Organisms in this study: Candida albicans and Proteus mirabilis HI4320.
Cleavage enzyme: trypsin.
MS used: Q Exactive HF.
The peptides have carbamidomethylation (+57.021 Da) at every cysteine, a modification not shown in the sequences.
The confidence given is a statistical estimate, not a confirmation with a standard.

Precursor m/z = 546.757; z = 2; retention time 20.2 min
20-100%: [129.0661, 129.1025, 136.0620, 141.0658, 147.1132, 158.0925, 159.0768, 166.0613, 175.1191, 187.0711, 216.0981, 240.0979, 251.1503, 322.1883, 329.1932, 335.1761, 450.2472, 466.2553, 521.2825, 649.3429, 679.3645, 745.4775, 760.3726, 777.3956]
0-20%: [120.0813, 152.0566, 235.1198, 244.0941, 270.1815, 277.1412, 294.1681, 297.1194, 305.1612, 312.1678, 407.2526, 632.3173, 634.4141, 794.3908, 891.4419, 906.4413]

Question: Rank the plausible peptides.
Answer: {"ADEQQAQFR": "99%"}

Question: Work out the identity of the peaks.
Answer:
175.12	y1
322.19	y2
450.25	y3
521.28	y4
649.34	y5
777.40	y6
906.44	y7
187.07	b2
158.09	y1-NH3
305.16	y2-NH3
632.32	y5-NH3
760.37	y6-NH3
159.08	a2
120.08	imm. F
Probable co-eluting peptide: IHRPLKPDNVHPGR, charge 3, m/z 545.98; its peaks: b2 251.15, y3 329.19, b3 407.25, y4 466.26, y6 679.36, y7 794.39, y8 891.44